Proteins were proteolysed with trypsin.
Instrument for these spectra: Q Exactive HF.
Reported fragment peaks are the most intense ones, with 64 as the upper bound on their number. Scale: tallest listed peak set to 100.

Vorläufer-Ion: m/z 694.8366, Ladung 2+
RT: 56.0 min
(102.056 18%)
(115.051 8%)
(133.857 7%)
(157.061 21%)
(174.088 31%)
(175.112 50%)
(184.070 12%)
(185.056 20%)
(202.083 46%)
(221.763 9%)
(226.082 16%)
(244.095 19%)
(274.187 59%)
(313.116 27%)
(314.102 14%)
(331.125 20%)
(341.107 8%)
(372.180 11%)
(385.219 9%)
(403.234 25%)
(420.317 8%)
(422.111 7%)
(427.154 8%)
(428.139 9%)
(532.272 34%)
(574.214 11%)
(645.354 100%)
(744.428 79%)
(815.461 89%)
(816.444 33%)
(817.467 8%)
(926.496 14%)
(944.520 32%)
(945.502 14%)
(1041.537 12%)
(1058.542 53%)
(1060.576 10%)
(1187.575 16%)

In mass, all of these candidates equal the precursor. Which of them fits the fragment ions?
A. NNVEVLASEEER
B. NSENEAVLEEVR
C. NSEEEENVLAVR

Result: B, NSENEAVLEEVR. Matched b and y ion counts: 0 for A, 12 for B and 5 for C.

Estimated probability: 0.99
Annotated peaks: Imm-E (102.056); a(2)+ (174.088); b(2)-H2O+ (184.070); b(2)-NH3+ (185.056); b(2)+ (202.083); int. EN-H2O (226.082); int. EN (244.095); y(2)+ (274.187); b(3)-H2O+ (313.116); b(3)-NH3+ (314.102); b(3)+ (331.125); int. LEE (372.180); y(3)-H2O+ (385.219); y(3)+ (403.234); b(4)-H2O+ (427.154); b(4)-NH3+ (428.139); y(4)+ (532.272); b(5)+ (574.214); y(5)+ (645.354); y(6)+ (744.428); y(7)+ (815.461); y(8)-H2O+ (926.496); y(8)+ (944.520); y(9)-NH3+ (1041.537); y(9)+ (1058.542); y(10)+ (1187.575)